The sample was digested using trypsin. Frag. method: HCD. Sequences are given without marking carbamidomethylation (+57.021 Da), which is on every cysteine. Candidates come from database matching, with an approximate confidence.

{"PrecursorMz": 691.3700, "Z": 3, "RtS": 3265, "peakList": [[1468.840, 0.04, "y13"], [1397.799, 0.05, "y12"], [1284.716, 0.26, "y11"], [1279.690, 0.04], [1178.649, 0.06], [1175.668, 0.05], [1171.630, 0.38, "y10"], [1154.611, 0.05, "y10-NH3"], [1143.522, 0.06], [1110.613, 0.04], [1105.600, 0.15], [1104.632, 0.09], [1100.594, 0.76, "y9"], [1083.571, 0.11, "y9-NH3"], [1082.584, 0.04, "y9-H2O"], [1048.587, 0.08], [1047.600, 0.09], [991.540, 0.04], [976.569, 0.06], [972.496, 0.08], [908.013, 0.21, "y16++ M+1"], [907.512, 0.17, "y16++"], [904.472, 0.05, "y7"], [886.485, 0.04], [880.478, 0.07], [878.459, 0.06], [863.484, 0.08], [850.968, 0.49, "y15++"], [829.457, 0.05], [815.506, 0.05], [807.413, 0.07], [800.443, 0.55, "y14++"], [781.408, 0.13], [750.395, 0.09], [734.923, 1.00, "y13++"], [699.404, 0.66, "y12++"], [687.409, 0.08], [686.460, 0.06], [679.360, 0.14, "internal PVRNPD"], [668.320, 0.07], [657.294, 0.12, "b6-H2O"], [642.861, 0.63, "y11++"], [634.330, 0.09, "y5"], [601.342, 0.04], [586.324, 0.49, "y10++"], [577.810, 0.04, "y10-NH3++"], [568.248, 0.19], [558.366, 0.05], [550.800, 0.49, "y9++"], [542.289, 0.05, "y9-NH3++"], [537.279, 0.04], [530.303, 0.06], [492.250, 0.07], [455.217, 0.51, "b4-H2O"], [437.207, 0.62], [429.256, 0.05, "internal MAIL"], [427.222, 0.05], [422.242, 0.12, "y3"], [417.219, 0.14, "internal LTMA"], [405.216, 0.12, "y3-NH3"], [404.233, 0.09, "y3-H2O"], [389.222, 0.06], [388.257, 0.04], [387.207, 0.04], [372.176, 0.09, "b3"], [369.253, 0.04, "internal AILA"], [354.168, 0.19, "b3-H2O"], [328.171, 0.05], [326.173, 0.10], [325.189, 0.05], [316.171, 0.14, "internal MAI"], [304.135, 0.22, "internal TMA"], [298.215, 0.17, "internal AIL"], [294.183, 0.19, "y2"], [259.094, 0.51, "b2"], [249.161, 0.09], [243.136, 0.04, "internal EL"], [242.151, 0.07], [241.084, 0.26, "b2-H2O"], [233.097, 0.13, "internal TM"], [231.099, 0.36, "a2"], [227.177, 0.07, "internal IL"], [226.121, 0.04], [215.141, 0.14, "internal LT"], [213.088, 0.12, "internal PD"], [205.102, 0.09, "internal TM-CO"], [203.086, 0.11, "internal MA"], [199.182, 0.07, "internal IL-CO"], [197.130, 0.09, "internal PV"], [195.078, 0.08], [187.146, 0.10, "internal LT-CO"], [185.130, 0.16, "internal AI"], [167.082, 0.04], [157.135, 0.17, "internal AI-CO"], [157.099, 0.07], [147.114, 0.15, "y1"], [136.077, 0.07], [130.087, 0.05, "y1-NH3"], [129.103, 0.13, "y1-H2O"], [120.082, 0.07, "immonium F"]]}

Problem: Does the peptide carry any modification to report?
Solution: Nope.

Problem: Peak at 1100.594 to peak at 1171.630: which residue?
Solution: With a residue mass of 71.037, alanine (A) matches the gap of 71.036.

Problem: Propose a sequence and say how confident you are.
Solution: EELTMAILAPVRNPDQFK
Certainty: confident, 99%
Competing matches: none close